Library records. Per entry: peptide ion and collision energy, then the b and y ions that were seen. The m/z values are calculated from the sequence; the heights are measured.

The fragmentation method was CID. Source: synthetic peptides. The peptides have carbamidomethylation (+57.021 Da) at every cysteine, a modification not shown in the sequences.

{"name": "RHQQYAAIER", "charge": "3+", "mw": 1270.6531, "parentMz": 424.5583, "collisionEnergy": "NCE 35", "data": [[147.587,1.9,"b2^2"],[175.119,4.6,"y1"],[209.126,1.3,"y3^2"],[211.617,6.2,"b3^2"],[244.645,1.9,"y4^2"],[275.646,48.0,"b4^2"],[280.164,2.1,"y5^2"],[294.167,24.7,"b2"],[304.162,11.8,"y2"],[357.178,100.0,"b5^2"],[361.695,4.6,"y6^2"],[392.696,75.7,"b6^2"],[417.246,33.9,"y3"],[428.215,3.6,"b7^2"],[484.757,3.5,"b8^2"],[488.283,76.7,"y4"],[489.754,23.5,"y8^2"],[549.278,4.3,"b9^2"],[550.284,23.5,"b4"],[558.283,0.7,"y9^2"],[559.320,61.7,"y5"],[713.348,4.1,"b5"],[722.383,24.3,"y6"],[784.385,2.4,"b6"],[850.442,2.8,"y7"],[855.422,2.1,"b7"],[978.500,0.3,"y8"]]}

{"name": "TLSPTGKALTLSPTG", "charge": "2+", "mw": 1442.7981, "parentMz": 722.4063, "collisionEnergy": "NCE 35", "data": [[215.139,1.6,"b2"],[274.140,40.9,"y3"],[302.171,4.8,"b3"],[343.198,7.4,"b7^2"],[361.172,55.5,"y4"],[399.224,0.9,"b4"],[435.258,0.6,"b9^2"],[444.263,0.5,"y9^2"],[474.256,4.9,"y5"],[500.271,3.4,"b5"],[523.298,1.1,"y11^2"],[542.324,2.5,"b11^2"],[557.293,4.8,"b6"],[571.824,59.4,"y12^2"],[575.304,22.1,"y6"],[585.840,3.1,"b12^2"],[615.340,66.1,"y13^2"],[634.366,5.7,"b13^2"],[684.890,14.5,"b14^2"],[685.388,13.3,"b7"],[688.388,5.4,"y7"],[756.425,6.3,"b8"],[759.425,3.4,"y8"],[869.509,51.7,"b9"],[887.520,1.9,"y9"],[944.541,4.0,"y10"],[970.557,14.1,"b10"],[1045.589,2.1,"y11"],[1083.641,100.0,"b11"],[1142.642,20.2,"y12"],[1170.673,88.7,"b12"],[1229.674,10.8,"y13"],[1267.726,0.1,"b13"]]}

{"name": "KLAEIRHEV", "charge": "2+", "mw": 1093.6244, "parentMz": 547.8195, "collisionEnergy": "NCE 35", "data": [[242.186,9.6,"b2"],[247.129,1.9,"y2"],[278.179,0.8,"b5^2"],[313.223,3.7,"b3"],[327.190,3.1,"y5^2"],[356.229,0.5,"b6^2"],[384.188,19.3,"y3"],[391.711,3.9,"y6^2"],[424.759,22.7,"b7^2"],[427.230,18.3,"y7^2"],[442.266,10.0,"b4"],[483.772,78.6,"y8^2"],[489.280,96.6,"b8^2"],[540.289,18.5,"y4"],[555.350,2.0,"b5"],[653.373,38.8,"y5"],[711.451,14.0,"b6"],[782.416,24.7,"y6"],[848.510,14.2,"b7"],[853.453,100.0,"y7"],[966.537,44.5,"y8"],[977.553,1.6,"b8"]]}